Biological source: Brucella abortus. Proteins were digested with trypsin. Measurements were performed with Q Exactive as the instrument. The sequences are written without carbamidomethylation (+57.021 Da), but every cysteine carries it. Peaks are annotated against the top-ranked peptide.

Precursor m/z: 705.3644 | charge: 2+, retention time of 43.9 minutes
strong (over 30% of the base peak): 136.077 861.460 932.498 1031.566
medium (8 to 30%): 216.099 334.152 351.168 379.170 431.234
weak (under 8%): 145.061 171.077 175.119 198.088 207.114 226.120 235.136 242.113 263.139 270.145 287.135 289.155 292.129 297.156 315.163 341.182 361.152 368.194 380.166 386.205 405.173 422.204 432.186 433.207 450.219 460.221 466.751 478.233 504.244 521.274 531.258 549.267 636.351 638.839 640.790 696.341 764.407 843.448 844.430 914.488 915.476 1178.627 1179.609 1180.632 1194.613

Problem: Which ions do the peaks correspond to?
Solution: [(175.119, "y1"), (636.351, "y6"), (764.407, "y7"), (861.460, "y8"), (431.234, "y8++"), (932.498, "y9"), (466.751, "y9++"), (1031.566, "y10"), (145.061, "b2"), (216.099, "b3"), (478.233, "b5"), (549.267, "b6"), (843.448, "y8-H2O"), (844.430, "y8-NH3"), (914.488, "y9-H2O"), (915.476, "y9-NH3"), (198.088, "b3-H2O"), (361.152, "b4-H2O"), (460.221, "b5-H2O"), (531.258, "b6-H2O"), (521.274, "a6"), (226.120, "int(PQ)"), (263.139, "int(YV)"), (292.129, "int(GAY)"), (297.156, "int(APQ)"), (386.205, "int(QGSI)"), (136.077, "imm Y")]

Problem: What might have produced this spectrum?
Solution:
  SGAYVAPQGSIGFR: 0.99

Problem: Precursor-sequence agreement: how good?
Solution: Since the calculated m/z is 705.3622, the error works out to +3.1 ppm.

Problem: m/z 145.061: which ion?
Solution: That's b2 at m/z 145.061, in other words the first 2 residues (SG), charge 1+.

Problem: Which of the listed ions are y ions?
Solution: y1, y6, y7, y8, y9 and y10.